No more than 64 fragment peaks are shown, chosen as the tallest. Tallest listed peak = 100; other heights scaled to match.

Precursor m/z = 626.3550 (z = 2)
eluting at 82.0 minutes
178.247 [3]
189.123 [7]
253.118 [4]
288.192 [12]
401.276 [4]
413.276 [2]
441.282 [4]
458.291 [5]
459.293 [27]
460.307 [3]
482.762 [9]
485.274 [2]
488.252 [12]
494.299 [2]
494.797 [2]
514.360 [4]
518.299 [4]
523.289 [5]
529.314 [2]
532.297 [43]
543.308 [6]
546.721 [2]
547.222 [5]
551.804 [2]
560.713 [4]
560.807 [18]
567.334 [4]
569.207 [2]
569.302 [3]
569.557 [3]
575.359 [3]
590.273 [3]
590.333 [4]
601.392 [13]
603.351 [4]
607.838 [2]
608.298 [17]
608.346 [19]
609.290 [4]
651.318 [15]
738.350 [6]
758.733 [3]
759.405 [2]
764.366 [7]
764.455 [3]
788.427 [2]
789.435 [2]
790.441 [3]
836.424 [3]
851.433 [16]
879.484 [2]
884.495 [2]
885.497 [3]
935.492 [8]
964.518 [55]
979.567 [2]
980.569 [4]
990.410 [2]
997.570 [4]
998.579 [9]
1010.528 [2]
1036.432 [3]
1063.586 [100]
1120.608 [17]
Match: KLMDYSLLVGI (50%); KIMDYSLLVGI (50%)
Neutral mass: 1250.695 Da
Peak annotations under the best match:
  189.123 y2
  288.192 y3
  401.276 y4
  413.276 int(SLLV)
  482.762 b8 2+
  488.252 b4
  514.360 y5
  523.289 b9-H2O 2+
  532.297 b9 2+
  551.804 b10-H2O 2+
  560.807 b10 2+
  601.392 y6
  651.318 b5
  738.350 b6
  764.455 y7
  851.433 b7
  879.484 y8
  964.518 b8
  1010.528 y9
  1063.586 b9
  1120.608 b10

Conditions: The biological material was derived from Homo sapiens. The sample: material: CD34-enriched hematopoietic progenitor cells from mobilized blood; clinical group: benign (no hematological malignancy); extract: HLA class I peptides (W6/32 immunoaffinity); method: nano-LC-MS/MS, Orbitrap Fusion Lumos, CID, positive. Enzyme: none (no digestion step). Fragmentation = CID.